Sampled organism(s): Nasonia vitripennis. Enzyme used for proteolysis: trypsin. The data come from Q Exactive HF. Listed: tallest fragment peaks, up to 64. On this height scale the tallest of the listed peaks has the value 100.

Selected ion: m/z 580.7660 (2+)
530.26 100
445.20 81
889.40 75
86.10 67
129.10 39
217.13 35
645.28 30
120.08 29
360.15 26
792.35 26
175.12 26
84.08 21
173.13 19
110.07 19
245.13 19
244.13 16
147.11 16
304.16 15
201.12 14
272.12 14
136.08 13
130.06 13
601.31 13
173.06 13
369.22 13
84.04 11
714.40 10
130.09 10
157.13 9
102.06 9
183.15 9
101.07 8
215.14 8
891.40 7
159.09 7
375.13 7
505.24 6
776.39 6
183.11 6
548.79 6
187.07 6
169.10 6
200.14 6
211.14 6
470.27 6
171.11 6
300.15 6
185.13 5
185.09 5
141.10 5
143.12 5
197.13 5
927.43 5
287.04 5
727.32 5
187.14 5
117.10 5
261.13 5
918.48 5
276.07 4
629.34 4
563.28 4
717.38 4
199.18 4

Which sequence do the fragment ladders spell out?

The 2+ precursor at m/z 580.7660 corresponds to a neutral mass of 1159.517 Da.

y series, reading in from the C-terminus, initial value water plus a proton (19.018):
y1 175.12: +156.10 = R
y2 304.16: +129.04 = E
y4 530.26: +226.10 = maybe E + P; order not shown
y5 645.28: +115.02 = D
y6 792.35: +147.07 = F
y7 889.40: +97.05 = P
Mass difference, last y ion to MH+: 271.12 = maybe D + R; order not shown

b-ion series, N-terminus onward, starting at 1.007 (a proton):
b2 173.06: +172.05 = maybe D + G; order not shown
b3 272.12: +99.06 = V

Together the steps give [gap 172.05]VPFD[gap 226.10]ER, with each open stretch written as its mass.

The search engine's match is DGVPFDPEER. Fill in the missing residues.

172.05: DG, 172.048 by calculation
226.10: PE, 226.095 by calculation
Whole peptide: calculated 1159.515 Da, measured 1159.517.

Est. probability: 99%
Peak assignments: 84.04 imm. E-H2O, 102.06 imm. E, 120.08 imm. F, 173.06 b2, 175.12 y1, 197.13 int VP, 217.13 int PF-CO, 244.13 a3, 245.13 int PF, 272.12 b3, 304.16 y2, 360.15 int PFD, 445.20 y7²⁺, 530.26 y4, 645.28 y5, 792.35 y6, 889.40 y7